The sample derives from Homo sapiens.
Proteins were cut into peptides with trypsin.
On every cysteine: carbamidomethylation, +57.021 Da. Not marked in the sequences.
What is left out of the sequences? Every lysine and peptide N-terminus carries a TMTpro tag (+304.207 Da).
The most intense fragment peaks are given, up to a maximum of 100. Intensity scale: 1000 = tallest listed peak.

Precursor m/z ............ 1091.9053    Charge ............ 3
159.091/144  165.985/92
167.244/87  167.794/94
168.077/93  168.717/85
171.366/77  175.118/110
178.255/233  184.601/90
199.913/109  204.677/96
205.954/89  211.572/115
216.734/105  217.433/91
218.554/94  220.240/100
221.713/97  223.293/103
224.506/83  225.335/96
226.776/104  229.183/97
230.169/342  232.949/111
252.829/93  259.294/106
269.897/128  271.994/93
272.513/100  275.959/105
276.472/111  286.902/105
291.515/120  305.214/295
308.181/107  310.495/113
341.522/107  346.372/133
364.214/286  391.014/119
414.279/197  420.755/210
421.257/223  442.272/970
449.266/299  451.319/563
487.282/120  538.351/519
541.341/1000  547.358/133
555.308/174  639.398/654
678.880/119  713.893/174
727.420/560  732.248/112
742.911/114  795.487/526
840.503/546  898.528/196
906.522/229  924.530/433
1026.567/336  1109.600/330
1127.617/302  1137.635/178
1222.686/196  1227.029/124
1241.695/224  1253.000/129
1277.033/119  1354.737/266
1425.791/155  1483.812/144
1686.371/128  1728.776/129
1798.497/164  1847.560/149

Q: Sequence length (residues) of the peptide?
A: A total of 24 residues.

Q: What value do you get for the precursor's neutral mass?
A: Multiplying (m/z − 1.00728) by 3 gives a neutral mass of 3272.694 Da.

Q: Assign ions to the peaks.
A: [(451.319, "y1 +K"), (538.351, "y2 +S"), (639.398, "y3 +T"), (795.487, "y5 +GV"), (924.530, "y6 +E"), (1137.635, "y8 +NV"), (442.272, "b1 +H"), (541.341, "b2 +V"), (727.420, "b3 +W"), (364.214, "b3 2+"), (840.503, "b4 +L"), (420.755, "b4 2+"), (449.266, "b5 2+ +G"), (1026.567, "b6 +E"), (1127.617, "b7 +T"), (1354.737, "b9 +IN"), (906.522, "y6-H2O"), (1109.600, "b7-H2O"), (555.308, "b7-H2O 2+"), (1222.686, "b8-H2O"), (414.279, "a1"), (159.091, "imm. W"), (305.214, "cleaved tag"), (421.257, "b4 2+ iso1")]

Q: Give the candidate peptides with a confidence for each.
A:
* HVWLGETINAGSQFEYNVEGVTSK, 99%

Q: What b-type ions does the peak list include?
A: b1, b2, b3, b4, b5, b6, b7 and b9.

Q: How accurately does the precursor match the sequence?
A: The error is -0.7 ppm relative to the theoretical m/z of 1091.9060.

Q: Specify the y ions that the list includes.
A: y1, y2, y3, y5, y6 and y8.

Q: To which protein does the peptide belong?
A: Collagen alpha-2(I) chain (COL1A2, P08123), residues 1225 to 1248.